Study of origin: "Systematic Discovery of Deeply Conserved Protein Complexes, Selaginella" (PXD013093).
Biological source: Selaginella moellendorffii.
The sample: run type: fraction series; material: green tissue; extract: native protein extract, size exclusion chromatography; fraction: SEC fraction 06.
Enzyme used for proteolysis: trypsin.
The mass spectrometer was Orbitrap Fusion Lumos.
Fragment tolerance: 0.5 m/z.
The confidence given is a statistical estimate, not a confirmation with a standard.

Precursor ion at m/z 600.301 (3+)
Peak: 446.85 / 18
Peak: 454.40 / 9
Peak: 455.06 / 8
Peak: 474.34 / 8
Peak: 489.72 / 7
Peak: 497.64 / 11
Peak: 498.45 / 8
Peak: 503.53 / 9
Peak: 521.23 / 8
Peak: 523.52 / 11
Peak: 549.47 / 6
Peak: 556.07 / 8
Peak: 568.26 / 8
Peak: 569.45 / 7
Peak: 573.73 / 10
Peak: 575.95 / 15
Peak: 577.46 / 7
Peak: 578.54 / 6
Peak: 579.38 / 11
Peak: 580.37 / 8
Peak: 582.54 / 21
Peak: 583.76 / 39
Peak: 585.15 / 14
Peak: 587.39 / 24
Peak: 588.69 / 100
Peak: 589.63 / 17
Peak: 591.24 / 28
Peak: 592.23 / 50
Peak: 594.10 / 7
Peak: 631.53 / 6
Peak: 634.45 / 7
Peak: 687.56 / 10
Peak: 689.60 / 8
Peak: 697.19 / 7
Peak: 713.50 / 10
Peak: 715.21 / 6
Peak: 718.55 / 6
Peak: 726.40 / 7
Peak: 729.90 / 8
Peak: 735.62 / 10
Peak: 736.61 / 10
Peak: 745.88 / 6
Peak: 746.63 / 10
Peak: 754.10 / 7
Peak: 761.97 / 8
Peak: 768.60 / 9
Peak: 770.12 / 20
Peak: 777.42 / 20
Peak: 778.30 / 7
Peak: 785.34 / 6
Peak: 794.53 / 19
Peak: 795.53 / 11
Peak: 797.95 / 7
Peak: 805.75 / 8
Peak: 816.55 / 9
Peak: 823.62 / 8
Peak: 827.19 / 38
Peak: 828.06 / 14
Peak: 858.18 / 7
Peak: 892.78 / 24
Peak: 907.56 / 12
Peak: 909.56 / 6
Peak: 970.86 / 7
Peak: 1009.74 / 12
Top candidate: RSEEEYISSLMDLVK
How sure: confident
Also possible: none found
Chemical formula: C77H127N19O28S
Calculated mass: 1797.8819 Da
Matched intensity: 26%
Bonds covered: 6 of 14
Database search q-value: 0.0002
Residues whose order the peaks leave open: R1-E5, L10-V14
Peak labels:
y6: 718.55
y7: 805.75
y8: 892.78
y8++: 446.85
y9++: 503.53
y10++: 585.15
b5: 631.53
b6: 794.53
b7: 907.56
b7++: 454.40
b14++: 827.19
y5-H2O: 587.39
b13++ or b6-NH3: 777.42
b6 13C: 795.53